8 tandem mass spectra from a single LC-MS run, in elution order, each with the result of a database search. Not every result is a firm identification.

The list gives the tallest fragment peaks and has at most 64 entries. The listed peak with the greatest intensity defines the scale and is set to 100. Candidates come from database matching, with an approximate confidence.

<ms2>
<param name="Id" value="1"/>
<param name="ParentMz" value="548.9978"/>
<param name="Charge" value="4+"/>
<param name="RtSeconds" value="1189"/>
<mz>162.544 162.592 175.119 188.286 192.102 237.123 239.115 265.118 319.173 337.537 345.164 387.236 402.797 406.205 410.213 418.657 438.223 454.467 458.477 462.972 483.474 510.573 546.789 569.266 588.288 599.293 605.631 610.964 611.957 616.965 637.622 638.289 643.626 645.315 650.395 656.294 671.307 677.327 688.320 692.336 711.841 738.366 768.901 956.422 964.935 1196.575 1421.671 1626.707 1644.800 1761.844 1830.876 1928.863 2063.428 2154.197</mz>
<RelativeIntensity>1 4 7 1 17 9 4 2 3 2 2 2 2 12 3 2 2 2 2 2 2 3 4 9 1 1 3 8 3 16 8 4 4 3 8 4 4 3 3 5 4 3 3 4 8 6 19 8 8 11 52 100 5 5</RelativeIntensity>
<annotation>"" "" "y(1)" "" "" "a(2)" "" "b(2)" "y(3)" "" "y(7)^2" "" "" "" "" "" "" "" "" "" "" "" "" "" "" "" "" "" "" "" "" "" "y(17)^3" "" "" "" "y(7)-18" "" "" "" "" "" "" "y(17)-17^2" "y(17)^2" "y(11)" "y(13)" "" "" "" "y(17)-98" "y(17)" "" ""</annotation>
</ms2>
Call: YTPSRS[+79.9663]PQTYSRPGSESGR
Estimated confidence: 25%
Close rivals: YTPSRSPQTYS[+79.9663]RPGSESGR 20%; YTPSRSPQTY[+79.9663]SRPGSESGR 20%; YTPSRSPQT[+79.9663]YSRPGSESGR 15%; something else 20%
Same sequence; the site is what is uncertain.

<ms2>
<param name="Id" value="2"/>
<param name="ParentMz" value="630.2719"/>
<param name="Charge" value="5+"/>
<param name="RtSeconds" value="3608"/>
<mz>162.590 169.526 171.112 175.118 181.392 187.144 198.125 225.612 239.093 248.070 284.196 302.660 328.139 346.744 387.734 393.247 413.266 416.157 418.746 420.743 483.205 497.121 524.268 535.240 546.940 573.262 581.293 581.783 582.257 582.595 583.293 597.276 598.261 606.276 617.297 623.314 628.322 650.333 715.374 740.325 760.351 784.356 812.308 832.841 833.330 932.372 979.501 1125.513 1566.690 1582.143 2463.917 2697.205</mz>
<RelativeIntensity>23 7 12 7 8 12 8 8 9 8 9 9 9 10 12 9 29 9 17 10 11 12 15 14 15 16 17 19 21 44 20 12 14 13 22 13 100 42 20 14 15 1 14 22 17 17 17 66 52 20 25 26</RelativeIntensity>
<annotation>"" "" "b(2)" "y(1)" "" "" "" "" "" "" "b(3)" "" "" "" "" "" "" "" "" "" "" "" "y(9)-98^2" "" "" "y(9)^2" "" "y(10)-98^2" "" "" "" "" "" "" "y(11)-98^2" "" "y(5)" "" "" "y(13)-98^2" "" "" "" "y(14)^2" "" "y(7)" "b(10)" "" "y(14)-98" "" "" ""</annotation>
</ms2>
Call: LGLAVMHGEAQC[+57.0215]SESDMADGRHS[+79.9663]PPC[+57.0215]VR
Estimated confidence: 90%

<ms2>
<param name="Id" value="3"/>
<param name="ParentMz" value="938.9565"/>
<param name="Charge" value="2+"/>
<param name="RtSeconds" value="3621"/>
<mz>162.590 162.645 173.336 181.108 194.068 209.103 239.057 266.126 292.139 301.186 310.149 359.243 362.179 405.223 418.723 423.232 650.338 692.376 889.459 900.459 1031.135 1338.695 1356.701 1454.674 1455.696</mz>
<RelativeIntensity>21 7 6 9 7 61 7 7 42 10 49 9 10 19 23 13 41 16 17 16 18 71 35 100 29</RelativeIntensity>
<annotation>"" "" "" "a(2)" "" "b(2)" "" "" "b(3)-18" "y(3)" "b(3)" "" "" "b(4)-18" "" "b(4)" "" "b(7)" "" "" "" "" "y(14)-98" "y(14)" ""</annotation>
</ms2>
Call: AHTLPATVS[+79.9663]LTTESSPGK
Estimated confidence: 25%
Close rivals: AHTLPATVSLTTES[+79.9663]SPGK 25%; AHTLPATVSLTTESS[+79.9663]PGK 20%; AHTLPATVSLTT[+79.9663]ESSPGK 10%; something else 20%
Same sequence; the site is what is uncertain.

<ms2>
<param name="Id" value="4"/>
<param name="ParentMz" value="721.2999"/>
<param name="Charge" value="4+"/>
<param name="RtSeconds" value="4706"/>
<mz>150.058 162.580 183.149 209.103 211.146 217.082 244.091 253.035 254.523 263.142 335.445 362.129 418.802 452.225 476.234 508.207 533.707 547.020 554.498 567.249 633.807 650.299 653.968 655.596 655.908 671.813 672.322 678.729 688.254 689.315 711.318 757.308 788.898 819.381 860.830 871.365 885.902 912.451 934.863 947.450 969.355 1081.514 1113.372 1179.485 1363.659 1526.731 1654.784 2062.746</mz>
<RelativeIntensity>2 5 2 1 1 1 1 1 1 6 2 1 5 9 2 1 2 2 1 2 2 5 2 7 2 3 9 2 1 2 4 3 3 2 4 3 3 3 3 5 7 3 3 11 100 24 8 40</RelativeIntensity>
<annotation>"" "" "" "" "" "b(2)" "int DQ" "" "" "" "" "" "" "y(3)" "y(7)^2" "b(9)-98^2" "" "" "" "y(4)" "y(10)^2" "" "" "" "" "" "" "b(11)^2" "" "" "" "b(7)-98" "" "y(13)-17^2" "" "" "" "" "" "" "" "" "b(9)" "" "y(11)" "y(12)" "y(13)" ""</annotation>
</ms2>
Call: DTERGS[+79.9663]EEEDQYPSLDRDLDYNR
Estimated confidence: 85%
Close rivals: something else 15%

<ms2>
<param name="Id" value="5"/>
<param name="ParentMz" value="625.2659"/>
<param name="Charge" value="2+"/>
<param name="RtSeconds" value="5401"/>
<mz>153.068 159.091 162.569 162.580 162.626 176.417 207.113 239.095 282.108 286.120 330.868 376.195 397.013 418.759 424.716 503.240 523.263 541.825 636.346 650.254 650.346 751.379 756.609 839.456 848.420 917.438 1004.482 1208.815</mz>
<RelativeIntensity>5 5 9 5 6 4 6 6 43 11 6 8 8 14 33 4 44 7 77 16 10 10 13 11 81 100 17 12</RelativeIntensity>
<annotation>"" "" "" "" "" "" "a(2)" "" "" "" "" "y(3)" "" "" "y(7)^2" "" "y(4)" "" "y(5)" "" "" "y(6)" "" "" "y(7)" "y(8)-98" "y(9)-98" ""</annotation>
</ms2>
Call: FSS[+79.9663]PDLFNSR
Estimated confidence: 90%
Close rivals: FS[+79.9663]SPDLFNSR 10%
Same sequence; the site is what is uncertain.

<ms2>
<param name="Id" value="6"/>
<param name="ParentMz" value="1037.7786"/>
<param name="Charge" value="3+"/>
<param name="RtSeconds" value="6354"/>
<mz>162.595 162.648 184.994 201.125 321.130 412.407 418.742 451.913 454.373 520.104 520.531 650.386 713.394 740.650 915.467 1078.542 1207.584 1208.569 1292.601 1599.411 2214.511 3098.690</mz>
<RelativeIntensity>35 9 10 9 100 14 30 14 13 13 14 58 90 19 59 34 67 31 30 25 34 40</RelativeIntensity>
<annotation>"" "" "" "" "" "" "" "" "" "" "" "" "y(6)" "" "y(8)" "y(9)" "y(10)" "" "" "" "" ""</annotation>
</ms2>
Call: ESVDHENKAYS[+79.9663]FC[+57.0215]GTVEYMAPEVVNR
Estimated confidence: 20%
Close rivals: ES[+79.9663]VDHENKAYSFC[+57.0215]GTVEYMAPEVVNR 20%; ESVDHENKAY[+79.9663]SFC[+57.0215]GTVEYMAPEVVNR 10%; ESVDHENKAYSFC[+57.0215]GT[+79.9663]VEYMAPEVVNR 5%; something else 45%
Same sequence; the site is what is uncertain.

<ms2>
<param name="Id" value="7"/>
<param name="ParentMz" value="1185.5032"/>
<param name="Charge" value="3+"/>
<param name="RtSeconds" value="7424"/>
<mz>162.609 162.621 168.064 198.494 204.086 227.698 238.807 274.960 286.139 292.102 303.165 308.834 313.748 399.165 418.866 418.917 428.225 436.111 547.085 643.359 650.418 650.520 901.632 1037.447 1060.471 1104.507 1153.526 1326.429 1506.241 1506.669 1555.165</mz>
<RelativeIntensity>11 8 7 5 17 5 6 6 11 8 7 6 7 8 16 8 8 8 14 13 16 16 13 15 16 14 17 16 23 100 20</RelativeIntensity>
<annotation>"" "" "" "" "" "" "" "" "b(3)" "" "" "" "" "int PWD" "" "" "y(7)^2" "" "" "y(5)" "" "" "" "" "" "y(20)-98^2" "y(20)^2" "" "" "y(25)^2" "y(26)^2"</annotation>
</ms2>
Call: ADVC[+57.0215]PWDFEEVLSNPKDTPGDC[+57.0215]S[+79.9663]PDQSRPR
Estimated confidence: 40%
Close rivals: ADVC[+57.0215]PWDFEEVLSNPKDT[+79.9663]PGDC[+57.0215]SPDQSRPR 10%; ADVC[+57.0215]PWDFEEVLS[+79.9663]NPKDTPGDC[+57.0215]SPDQSRPR 5%; something else 45%
Same sequence; the site is what is uncertain.

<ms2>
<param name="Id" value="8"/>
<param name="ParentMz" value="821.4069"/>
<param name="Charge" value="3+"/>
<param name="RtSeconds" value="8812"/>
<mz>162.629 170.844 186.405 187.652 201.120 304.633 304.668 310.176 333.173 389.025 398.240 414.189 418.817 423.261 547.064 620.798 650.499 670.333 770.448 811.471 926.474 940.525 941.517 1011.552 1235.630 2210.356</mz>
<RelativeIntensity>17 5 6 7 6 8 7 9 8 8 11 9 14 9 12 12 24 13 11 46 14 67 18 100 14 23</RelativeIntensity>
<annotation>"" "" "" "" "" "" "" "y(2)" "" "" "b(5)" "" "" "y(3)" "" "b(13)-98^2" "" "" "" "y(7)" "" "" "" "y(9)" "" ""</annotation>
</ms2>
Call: GLGGIKPS[+79.9663]MSDTNLAEAGLFLYK
Estimated confidence: 35%
Close rivals: GLGGIKPSMS[+79.9663]DTNLAEAGLFLYK 35%; GLGGIKPSMSDT[+79.9663]NLAEAGLFLYK 15%
Same sequence; the site is what is uncertain.

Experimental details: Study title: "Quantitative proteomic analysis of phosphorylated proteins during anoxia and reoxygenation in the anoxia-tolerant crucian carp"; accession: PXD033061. Taxon: Carassius carassius. Brain tissue lysed, acetone-precipitated, reduced, alkylated and trypsin-digested; phosphopeptides enriched on TiO2; nano-LC C18 50 cm, 180 min gradient; Q Exactive data-dependent top-10 HCD, label-free quantitation. Sample details: material: brain; extract: phosphopeptides (TiO2 enrichment). The protein sample was treated with trypsin for digestion. Spectrometer: Q Exactive.